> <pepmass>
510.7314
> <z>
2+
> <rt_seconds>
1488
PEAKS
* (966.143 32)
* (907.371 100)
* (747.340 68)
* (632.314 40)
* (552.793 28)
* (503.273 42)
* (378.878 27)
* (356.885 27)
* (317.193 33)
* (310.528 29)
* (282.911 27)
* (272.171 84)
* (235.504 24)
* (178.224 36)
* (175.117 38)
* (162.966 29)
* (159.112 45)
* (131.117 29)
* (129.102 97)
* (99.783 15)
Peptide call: IC[Carbamidomethyl]DEWAAR [99%]
PTMs: carbamidomethylation on C2; Formula: C43H65N13O14S; Monoisotopic mass: 1019.4495 Da; Precursor error: -1.2 ppm; Share of listed intensity explained: 38%; Backbone bonds with an ion: 6 of 7; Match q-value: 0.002
Assigned peaks:
| m/z | ion |
|---|---|
| 175.117 | y(1) +R |
| 317.193 | y(3) +AA |
| 503.273 | y(4) +W |
| 632.314 | y(5) +E |
| 747.340 | y(6) +D |
| 907.371 | y(7) +C[Carbamidomethyl] |

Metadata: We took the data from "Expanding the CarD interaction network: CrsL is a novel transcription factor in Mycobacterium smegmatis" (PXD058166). Organism(s): Mycolicibacterium smegmatis. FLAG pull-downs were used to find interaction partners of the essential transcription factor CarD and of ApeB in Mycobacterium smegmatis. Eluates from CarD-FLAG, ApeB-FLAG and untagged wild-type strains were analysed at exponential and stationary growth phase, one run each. Sample details: material: cells; genotype: wild type (untagged); time: stationary phase (24 h); medium: Middlebrook 7H9 with 0.2% glycerol and 0.05% Tween 80; extract: anti-FLAG immunoprecipitation eluate. Proteins were subjected to digestion with trypsin. Fragmentation by HCD; spectra measured on Orbitrap Fusion Lumos.